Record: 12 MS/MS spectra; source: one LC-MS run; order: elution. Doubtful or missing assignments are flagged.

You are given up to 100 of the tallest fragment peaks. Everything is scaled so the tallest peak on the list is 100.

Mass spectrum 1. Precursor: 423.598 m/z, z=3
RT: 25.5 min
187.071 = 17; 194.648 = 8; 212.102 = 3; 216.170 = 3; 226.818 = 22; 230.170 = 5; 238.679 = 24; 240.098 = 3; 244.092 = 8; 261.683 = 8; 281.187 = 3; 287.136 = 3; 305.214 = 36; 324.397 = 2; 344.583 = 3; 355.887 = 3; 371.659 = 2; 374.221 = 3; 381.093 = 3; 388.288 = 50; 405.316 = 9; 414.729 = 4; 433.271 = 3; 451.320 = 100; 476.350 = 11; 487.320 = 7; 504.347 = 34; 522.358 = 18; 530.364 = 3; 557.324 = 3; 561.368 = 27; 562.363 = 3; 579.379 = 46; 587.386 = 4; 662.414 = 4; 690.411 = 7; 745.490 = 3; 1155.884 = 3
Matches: {"K(+304.21)AGEGAK(+304.21)": 0.65, "(+304.21)-KAGEGAK(+304.21)": 0.10, "other": 0.25}
These differ only in where the modification sits.
Labelled peaks (first sequence): int GE at 187.071; int GEG at 244.092; y(2)²⁺ at 261.683; b(3)²⁺ at 281.187; cleaved tag at 305.214; b(5)²⁺ at 374.221; a(1) at 405.316; y(1) at 451.320; a(2) at 476.350; b(2)-NH3 at 487.320; b(2) at 504.347; y(2) at 522.358; b(3) at 561.368; y(3) at 579.379; a(4) at 662.414; b(4) at 690.411

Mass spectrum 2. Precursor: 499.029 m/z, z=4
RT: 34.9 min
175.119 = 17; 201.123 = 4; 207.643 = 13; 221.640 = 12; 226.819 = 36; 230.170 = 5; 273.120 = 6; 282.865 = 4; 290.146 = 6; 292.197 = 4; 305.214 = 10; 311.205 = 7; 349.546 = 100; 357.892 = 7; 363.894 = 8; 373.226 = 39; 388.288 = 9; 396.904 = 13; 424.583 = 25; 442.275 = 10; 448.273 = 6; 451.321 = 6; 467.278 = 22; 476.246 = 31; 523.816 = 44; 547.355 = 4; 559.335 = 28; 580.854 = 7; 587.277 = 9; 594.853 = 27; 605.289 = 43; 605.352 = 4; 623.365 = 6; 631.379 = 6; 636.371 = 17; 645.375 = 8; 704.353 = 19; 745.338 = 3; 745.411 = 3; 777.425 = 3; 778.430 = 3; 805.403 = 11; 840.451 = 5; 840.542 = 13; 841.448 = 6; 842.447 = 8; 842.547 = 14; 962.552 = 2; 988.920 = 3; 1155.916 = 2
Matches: {"(+304.21)-HK(+304.21)GDAATVESVDR": 0.99}
Mods: a TMTpro tag on the N-terminus and a TMTpro tag on K2
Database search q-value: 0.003
Peptide ends: one end was not made by the enzyme
Labelled peaks: y(1) at 175.119; int TV at 201.123; b(1)²⁺ at 221.640; y(2)-NH3 at 273.120; y(2) at 290.146; b(2)³⁺ at 292.197; cleaved tag at 305.214; b(3)³⁺ at 311.205; b(4)³⁺ at 349.546; b(5)³⁺ at 373.226; b(6)³⁺ at 396.904; b(1) at 442.275; y(4) at 476.246; b(4)²⁺ at 523.816; b(5)²⁺ at 559.335; y(5)-H2O at 587.277; b(6)²⁺ at 594.853; y(5) at 605.289; b(7)-H2O²⁺ at 636.371; b(7)²⁺ at 645.375; y(6) at 704.353; y(7) at 805.403

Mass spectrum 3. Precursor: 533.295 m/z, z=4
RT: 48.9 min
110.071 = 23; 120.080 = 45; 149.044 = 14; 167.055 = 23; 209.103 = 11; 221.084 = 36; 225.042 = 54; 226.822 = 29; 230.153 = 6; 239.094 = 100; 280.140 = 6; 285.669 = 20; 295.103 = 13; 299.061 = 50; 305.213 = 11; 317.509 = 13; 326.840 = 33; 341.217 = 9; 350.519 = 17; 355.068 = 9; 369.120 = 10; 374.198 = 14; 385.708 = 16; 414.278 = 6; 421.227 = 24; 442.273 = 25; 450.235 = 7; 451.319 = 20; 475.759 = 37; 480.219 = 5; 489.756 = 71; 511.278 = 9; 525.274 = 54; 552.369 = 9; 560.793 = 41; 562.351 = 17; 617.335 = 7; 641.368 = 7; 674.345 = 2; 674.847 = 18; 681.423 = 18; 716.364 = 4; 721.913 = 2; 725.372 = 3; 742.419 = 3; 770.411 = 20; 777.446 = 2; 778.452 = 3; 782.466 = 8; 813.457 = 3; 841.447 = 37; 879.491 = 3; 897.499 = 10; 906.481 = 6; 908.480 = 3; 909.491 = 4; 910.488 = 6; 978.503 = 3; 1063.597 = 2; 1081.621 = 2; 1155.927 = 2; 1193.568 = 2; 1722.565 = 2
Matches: {"(+304.21)-HQAEAHAAIDTFT(-18.01)K(+304.21)": 0.45, "(+304.21)-HQAEAHAAIDT(-18.01)FTK(+304.21)": 0.10, "other": 0.45}
These differ only in where the modification sits.
Labelled peaks (first sequence): immonium H at 110.071; immonium F at 120.080; int AH at 209.103; int AHA at 280.140; b(2)²⁺ at 285.669; cleaved tag at 305.213; b(6)³⁺ at 326.840; y(3)²⁺ at 341.217; b(7)³⁺ at 350.519; b(8)³⁺ at 374.198; b(4)²⁺ at 385.708; a(1) at 414.278; b(5)²⁺ at 421.227; b(1) at 442.273; b(10)³⁺ at 450.235; y(1) at 451.319; b(6)²⁺ at 489.756; b(7)²⁺ at 525.274; b(8)²⁺ at 560.793; b(9)²⁺ at 617.335; b(3) at 641.368; b(10)²⁺ at 674.847; y(3) at 681.423; b(11)-H2O²⁺ at 716.364; b(11)²⁺ at 725.372; a(4) at 742.419; b(4) at 770.411; y(4) at 782.466; a(5) at 813.457; b(5) at 841.447; y(5)-H2O at 879.491; y(5) at 897.499; b(6) at 978.503; y(7) at 1081.621

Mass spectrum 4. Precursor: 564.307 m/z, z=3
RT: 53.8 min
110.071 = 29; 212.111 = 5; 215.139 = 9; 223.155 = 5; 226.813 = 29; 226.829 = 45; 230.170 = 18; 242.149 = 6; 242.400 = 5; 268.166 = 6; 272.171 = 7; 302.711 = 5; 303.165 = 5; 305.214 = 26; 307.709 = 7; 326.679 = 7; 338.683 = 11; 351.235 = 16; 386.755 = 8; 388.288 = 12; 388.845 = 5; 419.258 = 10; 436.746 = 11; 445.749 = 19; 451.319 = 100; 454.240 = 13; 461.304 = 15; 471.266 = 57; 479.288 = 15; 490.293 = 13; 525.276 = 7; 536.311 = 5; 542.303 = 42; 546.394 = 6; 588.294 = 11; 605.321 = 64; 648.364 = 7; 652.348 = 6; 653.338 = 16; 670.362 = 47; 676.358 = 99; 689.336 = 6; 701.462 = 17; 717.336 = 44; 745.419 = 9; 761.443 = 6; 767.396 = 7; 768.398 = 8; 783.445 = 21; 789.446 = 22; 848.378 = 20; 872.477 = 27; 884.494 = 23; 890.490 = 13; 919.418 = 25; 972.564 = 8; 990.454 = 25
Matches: no reliable match

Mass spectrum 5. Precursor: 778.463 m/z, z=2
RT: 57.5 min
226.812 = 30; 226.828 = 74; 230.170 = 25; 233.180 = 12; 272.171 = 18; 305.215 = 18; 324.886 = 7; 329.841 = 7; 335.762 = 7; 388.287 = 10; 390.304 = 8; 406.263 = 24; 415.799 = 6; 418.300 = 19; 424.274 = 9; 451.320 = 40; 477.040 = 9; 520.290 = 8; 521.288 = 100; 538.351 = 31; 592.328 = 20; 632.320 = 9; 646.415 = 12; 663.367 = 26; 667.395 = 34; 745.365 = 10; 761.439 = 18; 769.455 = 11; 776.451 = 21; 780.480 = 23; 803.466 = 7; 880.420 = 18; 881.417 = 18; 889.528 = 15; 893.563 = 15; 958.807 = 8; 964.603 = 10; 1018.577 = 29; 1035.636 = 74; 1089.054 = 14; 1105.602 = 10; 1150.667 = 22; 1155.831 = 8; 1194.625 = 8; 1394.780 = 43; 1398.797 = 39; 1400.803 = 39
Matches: {"(+304.21)-TN(+0.98)AALIESK(+304.21)": 0.99}
Mods: a TMTpro tag on the N-terminus, deamidation on N2 and a TMTpro tag on K9
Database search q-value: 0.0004
Organism: Bdellovibrio bacteriovorus
Labelled peaks: cleaved tag at 305.215; b(1) at 406.263; y(1) at 451.320; b(2) at 521.288; y(2) at 538.351; b(3) at 592.328; b(4) at 663.367; y(3) at 667.395; precursor-H2O²⁺ at 769.455; b(5) at 776.451; y(4) at 780.480; b(6) at 889.528; y(5) at 893.563; y(6) at 964.603; b(7) at 1018.577; y(7) at 1035.636; b(8) at 1105.602; y(8) at 1150.667

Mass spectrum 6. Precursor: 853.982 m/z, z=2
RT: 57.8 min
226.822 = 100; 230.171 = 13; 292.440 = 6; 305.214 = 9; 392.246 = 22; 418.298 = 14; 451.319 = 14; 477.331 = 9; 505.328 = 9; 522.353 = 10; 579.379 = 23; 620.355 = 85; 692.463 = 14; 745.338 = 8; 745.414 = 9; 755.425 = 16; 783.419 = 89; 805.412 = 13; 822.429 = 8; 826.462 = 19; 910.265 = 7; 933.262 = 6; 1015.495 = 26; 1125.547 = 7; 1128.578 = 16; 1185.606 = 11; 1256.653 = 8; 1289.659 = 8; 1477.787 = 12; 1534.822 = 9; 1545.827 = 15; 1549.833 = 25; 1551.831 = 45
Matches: {"(+304.21)-LEGN(-17.03)NAELGAK(+304.21)": 0.35, "(+304.21)-LEGNN(-17.03)AELGAK(+304.21)": 0.35, "other": 0.30}
These differ only in where the modification sits.
Labelled peaks (first sequence): cleaved tag at 305.214; b(1) at 418.298; y(1) at 451.319; y(2)-NH3 at 505.328; y(2) at 522.353; y(3) at 579.379; y(4) at 692.463; b(7) at 1015.495; b(8) at 1128.578; b(9) at 1185.606; b(10) at 1256.653; y(10) at 1289.659

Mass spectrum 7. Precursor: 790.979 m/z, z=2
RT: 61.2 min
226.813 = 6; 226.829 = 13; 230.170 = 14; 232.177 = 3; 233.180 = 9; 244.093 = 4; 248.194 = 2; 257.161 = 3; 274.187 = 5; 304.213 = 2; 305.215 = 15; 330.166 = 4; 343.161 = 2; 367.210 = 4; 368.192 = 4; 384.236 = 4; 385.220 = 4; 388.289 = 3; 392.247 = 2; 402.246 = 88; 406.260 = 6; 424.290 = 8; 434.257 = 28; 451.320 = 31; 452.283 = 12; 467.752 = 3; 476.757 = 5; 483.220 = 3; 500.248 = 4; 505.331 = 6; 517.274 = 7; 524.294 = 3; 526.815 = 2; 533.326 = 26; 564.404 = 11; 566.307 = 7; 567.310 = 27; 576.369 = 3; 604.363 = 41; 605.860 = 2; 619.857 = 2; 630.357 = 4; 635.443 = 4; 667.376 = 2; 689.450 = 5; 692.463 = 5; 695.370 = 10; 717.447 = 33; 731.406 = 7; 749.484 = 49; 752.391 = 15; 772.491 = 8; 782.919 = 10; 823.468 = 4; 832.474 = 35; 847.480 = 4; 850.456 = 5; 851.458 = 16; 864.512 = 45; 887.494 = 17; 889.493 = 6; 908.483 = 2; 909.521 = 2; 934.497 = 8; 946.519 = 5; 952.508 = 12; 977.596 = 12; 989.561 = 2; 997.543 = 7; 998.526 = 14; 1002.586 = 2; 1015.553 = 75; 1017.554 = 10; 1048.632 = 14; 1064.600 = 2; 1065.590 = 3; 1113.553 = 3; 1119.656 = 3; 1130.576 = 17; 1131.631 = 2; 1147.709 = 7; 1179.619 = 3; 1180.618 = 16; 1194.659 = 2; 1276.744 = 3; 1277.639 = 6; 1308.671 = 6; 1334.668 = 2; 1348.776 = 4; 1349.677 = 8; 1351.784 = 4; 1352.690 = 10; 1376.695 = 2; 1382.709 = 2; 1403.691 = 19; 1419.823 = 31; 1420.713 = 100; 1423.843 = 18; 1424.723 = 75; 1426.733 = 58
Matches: {"(+304.21)-EVAIN(+0.98)GGALK(+304.21)": 0.99}
Mods: a TMTpro tag on the N-terminus, deamidation on N5 and a TMTpro tag on K10
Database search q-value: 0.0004
Organism: Bdellovibrio bacteriovorus
Labelled peaks: cleaved tag at 305.215; int IN(+0.98)GG at 343.161; a(1) at 406.260; b(1) at 434.257; y(1) at 451.320; a(2) at 505.331; b(2) at 533.326; y(2) at 564.404; a(3) at 576.369; b(3) at 604.363; y(3) at 635.443; a(4) at 689.450; y(4) at 692.463; b(4) at 717.447; y(5) at 749.484; b(5) at 832.474; y(6)-NH3 at 847.480; y(6) at 864.512; b(6) at 889.493; b(7) at 946.519; y(7) at 977.596; a(8) at 989.561; b(8) at 1017.554; y(8) at 1048.632; y(9) at 1147.709

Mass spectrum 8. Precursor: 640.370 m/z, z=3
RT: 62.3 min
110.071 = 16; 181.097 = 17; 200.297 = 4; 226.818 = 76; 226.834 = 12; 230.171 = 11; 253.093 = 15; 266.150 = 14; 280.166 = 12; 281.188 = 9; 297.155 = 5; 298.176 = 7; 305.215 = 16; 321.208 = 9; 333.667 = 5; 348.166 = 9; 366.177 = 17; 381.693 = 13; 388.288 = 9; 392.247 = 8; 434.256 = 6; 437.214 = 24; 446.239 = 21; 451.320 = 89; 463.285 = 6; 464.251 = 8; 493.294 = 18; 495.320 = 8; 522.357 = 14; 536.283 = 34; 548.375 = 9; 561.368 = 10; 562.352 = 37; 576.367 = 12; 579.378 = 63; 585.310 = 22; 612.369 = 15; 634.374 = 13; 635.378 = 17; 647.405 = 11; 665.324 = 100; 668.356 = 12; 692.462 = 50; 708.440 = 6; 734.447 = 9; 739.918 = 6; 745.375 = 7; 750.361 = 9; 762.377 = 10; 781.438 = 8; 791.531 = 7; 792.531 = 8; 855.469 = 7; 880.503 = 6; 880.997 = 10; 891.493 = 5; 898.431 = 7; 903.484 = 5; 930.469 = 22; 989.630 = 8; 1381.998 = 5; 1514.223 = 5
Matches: {"HDLAVEPPAPTVLQK(+304.21)": 0.99}
Mods: a TMTpro tag on K15
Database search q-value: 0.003
Labelled peaks: immonium H at 110.071; b(2) at 253.093; int PPA at 266.150; int PTV-H2O at 280.166; int PTV at 298.176; cleaved tag at 305.215; b(3)-H2O at 348.166; b(3) at 366.177; b(7)²⁺ at 381.693; b(4) at 437.214; y(1) at 451.320; int PPAPT at 464.251; y(6)²⁺ at 495.320; b(5) at 536.283; y(2)-H2O at 561.368; y(2)-NH3 at 562.352; y(2) at 579.378; b(6) at 665.324; y(3) at 692.462; b(7) at 762.377; y(4) at 791.531; b(9) at 930.469; y(6) at 989.630

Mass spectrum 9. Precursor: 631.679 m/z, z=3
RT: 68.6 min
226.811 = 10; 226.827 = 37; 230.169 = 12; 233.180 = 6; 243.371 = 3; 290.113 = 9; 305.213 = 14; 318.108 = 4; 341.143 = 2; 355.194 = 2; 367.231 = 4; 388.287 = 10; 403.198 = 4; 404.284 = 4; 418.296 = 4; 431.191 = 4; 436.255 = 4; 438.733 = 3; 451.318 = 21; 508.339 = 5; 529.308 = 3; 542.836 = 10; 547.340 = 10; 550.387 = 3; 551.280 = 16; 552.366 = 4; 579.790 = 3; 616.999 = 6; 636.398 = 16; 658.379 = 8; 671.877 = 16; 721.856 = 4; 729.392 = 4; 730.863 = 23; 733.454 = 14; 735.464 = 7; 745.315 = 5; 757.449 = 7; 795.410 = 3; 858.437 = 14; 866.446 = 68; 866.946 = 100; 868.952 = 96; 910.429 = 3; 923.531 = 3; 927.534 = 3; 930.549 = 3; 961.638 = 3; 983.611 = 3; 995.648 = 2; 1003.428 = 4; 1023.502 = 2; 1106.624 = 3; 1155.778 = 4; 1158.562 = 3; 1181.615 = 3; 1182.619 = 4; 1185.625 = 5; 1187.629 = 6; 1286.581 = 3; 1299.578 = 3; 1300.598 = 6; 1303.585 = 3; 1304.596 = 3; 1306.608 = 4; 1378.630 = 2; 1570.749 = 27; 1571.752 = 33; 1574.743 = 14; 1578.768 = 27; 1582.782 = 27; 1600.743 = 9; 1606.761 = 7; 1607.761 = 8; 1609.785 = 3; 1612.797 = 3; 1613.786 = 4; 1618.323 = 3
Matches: unidentified

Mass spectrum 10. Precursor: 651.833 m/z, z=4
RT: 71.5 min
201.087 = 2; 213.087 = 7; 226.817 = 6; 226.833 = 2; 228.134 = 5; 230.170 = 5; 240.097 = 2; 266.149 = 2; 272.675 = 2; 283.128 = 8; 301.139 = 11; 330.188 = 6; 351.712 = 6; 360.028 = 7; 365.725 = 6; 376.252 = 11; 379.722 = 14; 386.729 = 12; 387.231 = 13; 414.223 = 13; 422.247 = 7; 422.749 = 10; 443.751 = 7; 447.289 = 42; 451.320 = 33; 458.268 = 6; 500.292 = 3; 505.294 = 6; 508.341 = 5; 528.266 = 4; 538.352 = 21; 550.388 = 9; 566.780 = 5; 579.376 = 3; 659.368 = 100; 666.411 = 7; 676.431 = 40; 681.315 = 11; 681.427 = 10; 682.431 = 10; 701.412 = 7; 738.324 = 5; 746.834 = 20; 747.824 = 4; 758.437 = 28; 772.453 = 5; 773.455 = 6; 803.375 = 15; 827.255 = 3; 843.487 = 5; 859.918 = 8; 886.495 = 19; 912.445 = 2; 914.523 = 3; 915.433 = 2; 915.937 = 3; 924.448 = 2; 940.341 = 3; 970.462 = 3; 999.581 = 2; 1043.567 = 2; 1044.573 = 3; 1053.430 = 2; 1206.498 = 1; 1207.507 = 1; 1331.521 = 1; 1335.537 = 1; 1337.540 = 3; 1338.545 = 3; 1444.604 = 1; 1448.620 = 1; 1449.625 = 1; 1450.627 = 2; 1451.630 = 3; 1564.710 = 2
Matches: {"(+304.21)-AAPDVQLLMNDSQNDQSK(+304.21) + a sodium ion in place of a proton (+21.982 Da) (site open)": 0.90}
Labelled peaks: int PD at 213.087; int VQ at 228.134; b(1) at 376.252; b(2) at 447.289; y(1) at 451.320; y(2) at 538.352; b(4) at 659.368; y(3) at 666.411; y(9)²⁺ at 681.315; y(10)-NH3²⁺ at 738.324; y(10)²⁺ at 746.834; b(5) at 758.437; y(11)²⁺ at 803.375; y(12)²⁺ at 859.918; b(6) at 886.495; y(13)-NH3²⁺ at 915.433; y(13)-NH3²⁺ M+1 at 915.937; b(7) at 999.581

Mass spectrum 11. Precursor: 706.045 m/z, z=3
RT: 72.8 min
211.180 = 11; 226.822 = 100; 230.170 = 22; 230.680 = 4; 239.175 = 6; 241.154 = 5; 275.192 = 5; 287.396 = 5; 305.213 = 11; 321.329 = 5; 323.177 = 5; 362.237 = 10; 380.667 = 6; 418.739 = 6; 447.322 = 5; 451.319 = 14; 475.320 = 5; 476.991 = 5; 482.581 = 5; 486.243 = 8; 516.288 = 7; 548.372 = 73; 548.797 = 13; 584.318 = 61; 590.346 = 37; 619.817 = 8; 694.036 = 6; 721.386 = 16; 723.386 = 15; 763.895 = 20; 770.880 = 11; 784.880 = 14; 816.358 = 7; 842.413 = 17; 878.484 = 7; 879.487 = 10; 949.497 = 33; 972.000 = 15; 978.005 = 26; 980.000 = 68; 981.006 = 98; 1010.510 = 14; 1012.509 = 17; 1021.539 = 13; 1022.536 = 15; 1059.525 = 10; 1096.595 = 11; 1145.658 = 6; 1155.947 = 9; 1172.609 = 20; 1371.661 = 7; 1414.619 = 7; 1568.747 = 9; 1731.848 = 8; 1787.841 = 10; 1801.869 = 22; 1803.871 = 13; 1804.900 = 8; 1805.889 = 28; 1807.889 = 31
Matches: {"(+304.21)-GIDMLDAPVSGGEPK(+304.21) and a sodium ion in place of a proton (+21.982 Da), position not fixed by the fragments": 0.90}
Labelled peaks: cleaved tag at 305.213; b(1) at 362.237; a(2) at 447.322; y(1) at 451.319; b(2) at 475.320; y(2) at 548.372; y(8)²⁺ at 548.797; y(9)²⁺ at 584.318; b(3) at 590.346; b(4) at 721.386; y(12)²⁺ at 763.895; b(6) at 949.497; y(8) at 1096.595; b(13) at 1568.747

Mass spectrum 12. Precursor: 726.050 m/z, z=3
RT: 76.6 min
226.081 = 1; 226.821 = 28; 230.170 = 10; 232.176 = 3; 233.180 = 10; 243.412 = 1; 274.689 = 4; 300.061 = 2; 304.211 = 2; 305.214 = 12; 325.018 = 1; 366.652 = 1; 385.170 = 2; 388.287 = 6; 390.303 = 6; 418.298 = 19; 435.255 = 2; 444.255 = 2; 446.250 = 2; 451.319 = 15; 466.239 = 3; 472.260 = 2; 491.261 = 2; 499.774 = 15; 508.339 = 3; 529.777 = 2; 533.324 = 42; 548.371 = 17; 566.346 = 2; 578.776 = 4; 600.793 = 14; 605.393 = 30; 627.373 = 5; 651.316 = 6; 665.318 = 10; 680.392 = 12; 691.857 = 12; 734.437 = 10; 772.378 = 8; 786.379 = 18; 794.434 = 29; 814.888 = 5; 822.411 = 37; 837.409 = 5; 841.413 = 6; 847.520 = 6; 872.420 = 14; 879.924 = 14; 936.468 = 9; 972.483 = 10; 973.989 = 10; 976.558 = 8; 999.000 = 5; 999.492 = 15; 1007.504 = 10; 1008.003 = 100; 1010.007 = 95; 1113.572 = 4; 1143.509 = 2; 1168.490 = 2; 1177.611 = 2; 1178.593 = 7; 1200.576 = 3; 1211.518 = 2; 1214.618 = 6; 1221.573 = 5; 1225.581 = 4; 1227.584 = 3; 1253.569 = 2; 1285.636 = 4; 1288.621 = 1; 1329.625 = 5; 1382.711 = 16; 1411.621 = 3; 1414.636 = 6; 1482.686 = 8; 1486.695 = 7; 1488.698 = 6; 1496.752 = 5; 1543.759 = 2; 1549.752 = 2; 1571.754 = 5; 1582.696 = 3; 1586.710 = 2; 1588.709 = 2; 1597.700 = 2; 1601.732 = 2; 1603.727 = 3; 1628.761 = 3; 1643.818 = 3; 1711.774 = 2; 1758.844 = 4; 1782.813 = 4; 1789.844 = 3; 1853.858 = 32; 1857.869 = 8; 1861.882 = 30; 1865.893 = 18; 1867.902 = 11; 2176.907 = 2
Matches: {"(+304.21)-LDFNPATDELEGPK(+304.21) + a sodium ion in place of a proton (+21.982 Da) (site open)": 0.90}
Organism: Bdellovibrio bacteriovorus
Labelled peaks: y(2)²⁺ at 274.689; cleaved tag at 305.214; a(1) at 390.303; b(1) at 418.298; y(1) at 451.319; b(2) at 533.324; y(2) at 548.371; y(3) at 605.393; b(3) at 680.392; y(10)²⁺ at 691.857; y(4) at 734.437; b(4) at 794.434; y(12)²⁺ at 822.411; y(5) at 847.520; y(13)²⁺ at 879.924; y(6) at 976.558; y(7) at 1113.572; b(8) at 1200.576; y(8) at 1214.618; b(9) at 1329.625; y(10) at 1382.711; y(11) at 1496.752; a(11) at 1543.759; b(11) at 1571.754; b(12) at 1628.761; y(12) at 1643.818; y(13) at 1758.844

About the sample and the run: Digestion was done with trypsin. Mass spectrometer used: Orbitrap Fusion Lumos.